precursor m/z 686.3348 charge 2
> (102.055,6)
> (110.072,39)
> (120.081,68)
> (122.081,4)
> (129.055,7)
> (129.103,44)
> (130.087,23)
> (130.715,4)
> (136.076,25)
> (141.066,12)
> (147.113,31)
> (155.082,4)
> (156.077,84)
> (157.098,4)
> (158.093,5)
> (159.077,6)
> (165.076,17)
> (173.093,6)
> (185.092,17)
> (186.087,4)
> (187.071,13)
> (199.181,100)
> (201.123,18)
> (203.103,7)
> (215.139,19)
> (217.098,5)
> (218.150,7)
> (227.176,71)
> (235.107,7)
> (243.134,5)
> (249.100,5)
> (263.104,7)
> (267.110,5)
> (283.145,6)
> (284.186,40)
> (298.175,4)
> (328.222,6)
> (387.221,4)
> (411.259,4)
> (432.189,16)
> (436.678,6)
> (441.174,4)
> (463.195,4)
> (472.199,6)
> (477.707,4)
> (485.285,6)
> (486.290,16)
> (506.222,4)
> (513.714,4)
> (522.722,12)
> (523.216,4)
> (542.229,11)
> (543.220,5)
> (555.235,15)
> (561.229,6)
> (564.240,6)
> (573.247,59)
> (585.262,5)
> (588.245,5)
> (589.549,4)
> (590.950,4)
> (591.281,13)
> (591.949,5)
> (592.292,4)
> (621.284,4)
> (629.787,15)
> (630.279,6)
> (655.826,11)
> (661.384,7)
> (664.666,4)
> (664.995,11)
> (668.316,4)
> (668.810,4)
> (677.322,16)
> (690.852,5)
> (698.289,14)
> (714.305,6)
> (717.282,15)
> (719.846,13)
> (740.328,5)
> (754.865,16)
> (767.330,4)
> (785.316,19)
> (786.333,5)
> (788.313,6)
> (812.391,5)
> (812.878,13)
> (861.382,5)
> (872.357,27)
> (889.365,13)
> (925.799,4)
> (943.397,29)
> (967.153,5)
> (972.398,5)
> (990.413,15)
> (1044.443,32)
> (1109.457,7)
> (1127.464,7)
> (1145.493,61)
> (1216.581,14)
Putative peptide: ILTTASSHEFEH
Confidence: 0.99
PTMs: none; Elemental formula: C60H90N16O21; Share of listed intensity explained: 58%; Neutral mass: 1370.655 Da; Order taken from the database: F10-E11
Matched peaks: 156.08 [y1]; 432.19 [y3]; 561.23 [y4]; 698.29 [y5]; 785.32 [y6]; 872.36 [y7]; 436.68 [y7 2+]; 943.40 [y8]; 472.20 [y8 2+]; 1044.44 [y9]; 522.72 [y9 2+]; 1145.49 [y10]; 573.25 [y10 2+]; 629.79 [y11 2+]; 227.18 [b2]; 328.22 [b3]; 1216.58 [b11]; 267.11 [y2-H2O]; 543.22 [y4-H2O]; 463.20 [y8-H2O 2+]; 513.71 [y9-H2O 2+]; 1127.46 [y10-H2O]; 564.24 [y10-H2O 2+]; 411.26 [b4-H2O]; 199.18 [a2]; 677.32 [precursor-H2O 2+]; 141.07 [int(AS-H2O)]; 155.08 [int(TA-H2O)]; 159.08 [int(AS)]; 173.09 [int(TA)]; 185.09 [int(TT-H2O)]; 203.10 [int(TT)]; 215.14 [int(LT)]; 387.22 [int(LTTA)]; 441.17 [int(SSHE)]; 102.06 [immonium E]; 110.07 [immonium H]; 120.08 [immonium F]

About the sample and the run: This sample is of Homo sapiens origin. Conditions of this sample: method: Q Exactive, LC-MS/MS. The spectra were recorded with HCD fragmentation.